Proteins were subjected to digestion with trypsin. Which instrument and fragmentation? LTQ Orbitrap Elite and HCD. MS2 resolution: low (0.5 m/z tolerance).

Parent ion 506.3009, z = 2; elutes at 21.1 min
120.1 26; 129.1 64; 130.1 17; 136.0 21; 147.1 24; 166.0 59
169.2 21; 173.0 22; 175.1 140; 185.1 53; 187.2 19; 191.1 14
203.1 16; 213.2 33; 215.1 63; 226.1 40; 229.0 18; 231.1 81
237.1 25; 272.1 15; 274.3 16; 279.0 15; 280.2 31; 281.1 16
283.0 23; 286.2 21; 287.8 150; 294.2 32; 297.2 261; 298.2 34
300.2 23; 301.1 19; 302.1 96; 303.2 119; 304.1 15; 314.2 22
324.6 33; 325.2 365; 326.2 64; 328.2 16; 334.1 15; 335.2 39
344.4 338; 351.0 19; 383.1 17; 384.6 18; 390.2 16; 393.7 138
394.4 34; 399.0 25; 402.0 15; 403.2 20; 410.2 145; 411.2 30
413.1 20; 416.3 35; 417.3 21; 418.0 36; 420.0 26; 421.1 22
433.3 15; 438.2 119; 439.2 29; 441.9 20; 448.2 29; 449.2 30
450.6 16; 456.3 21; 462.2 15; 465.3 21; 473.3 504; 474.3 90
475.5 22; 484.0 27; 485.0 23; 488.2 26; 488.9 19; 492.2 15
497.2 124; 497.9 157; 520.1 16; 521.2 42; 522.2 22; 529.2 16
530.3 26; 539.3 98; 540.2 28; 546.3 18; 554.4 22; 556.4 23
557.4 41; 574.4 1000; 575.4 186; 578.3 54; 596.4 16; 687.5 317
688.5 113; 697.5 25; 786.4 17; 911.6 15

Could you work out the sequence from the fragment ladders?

Given a precursor m/z of 506.3009 and a charge of 2+, the neutral mass equals 1010.587 Da.

y series, C-terminal residue first, counted from water plus a proton (19.018):
y1 175.1: +156.1 = R
y2 303.2: +128.1 = K/Q
y3 416.3: +113.1 = L/I
y4 473.3: +57.0 = G
y5 574.4: +101.1 = T
y6 687.5: +113.1 = L/I
From the last y ion to the whole peptide (MH+): 324.1 = a stretch that the mass alone does not identify

b ladder as read from the N-terminus, with a proton (1.007) as the base:
b2 226.1: +225.1 = a gap that could be K/Q + P
b3 325.2: +99.1 = V
b4 438.2: +113.0 = L/I
b5 539.3: +101.1 = T

These singly charged ions give only part of the sequence: <225.1>VLTGL(K/Q)R. L = Leu or Ile.

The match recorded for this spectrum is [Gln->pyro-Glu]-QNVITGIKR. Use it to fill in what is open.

[Gln->pyro-Glu]-QN accounts for the 225.1 gap (calc. 225.075).
Total: 1010.587 Da calculated, 1010.587 Da from the precursor.

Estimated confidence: secure
Annotated peaks:
m/z 175.1: y1
m/z 226.1: b2
m/z 286.2: y2-17
m/z 287.8: y5^2+
m/z 297.2: a3
m/z 303.2: y2
m/z 325.2: b3
m/z 344.4: y6^2+
m/z 393.7: y7^2+
m/z 410.2: a4 or b8-18^2+
m/z 416.3: y3
m/z 438.2: b4
m/z 439.2: b4 isotope
m/z 456.3: y4-17
m/z 473.3: y4
m/z 474.3: y4 isotope
m/z 497.2: precursor-18^2+
m/z 521.2: b5-18
m/z 539.3: b5
m/z 540.2: b5 isotope
m/z 556.4: y5-18
m/z 557.4: y5-17
m/z 574.4: y5
m/z 575.4: y5 isotope
m/z 578.3: b6-18
m/z 687.5: y6
m/z 688.5: y6 isotope